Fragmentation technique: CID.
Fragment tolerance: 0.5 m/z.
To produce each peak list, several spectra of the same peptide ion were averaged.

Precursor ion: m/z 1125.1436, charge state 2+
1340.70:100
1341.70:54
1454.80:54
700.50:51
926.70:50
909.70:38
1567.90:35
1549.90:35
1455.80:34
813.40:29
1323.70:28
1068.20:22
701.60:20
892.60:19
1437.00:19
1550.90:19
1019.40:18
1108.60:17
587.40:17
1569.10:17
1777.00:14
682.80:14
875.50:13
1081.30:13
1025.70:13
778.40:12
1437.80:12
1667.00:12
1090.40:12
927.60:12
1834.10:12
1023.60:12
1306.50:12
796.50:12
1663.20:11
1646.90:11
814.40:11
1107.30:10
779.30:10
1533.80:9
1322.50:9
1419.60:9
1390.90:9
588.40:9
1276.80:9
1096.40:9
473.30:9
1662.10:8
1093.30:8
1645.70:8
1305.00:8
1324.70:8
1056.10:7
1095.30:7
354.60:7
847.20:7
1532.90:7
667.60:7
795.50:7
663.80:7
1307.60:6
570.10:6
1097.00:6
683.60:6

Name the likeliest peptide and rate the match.
VIQNQVLNPM[Oxidation]AVLILNGQLR, probability 99%

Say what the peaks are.
473.30 is y4; 587.40 is y5; 588.40 is y5 M+1; 700.50 is y6; 701.60 is y6 M+1; 778.40 is b7-NH3; 796.50 is y7-NH3; 813.40 is y7; 814.40 is y7 M+1; 892.60 is b8-NH3; 909.70 is b8; 926.70 is y8; 927.60 is y8 M+1; 1019.40 is y18++; 1025.70 is y9; 1323.70 is b12; 1324.70 is b12 M+1; 1340.70 is y12; 1341.70 is y12 M+1; 1437.00 is b13; 1437.80 is b13 M+1; 1454.80 is y13; 1455.80 is y13 M+1; 1532.90 is b14-NH3; 1549.90 is b14; 1550.90 is b14 M+1; 1567.90 is y14; 1569.10 is y14 M+1; 1663.20 is b15; 1667.00 is y15; 1777.00 is b16; 1834.10 is b17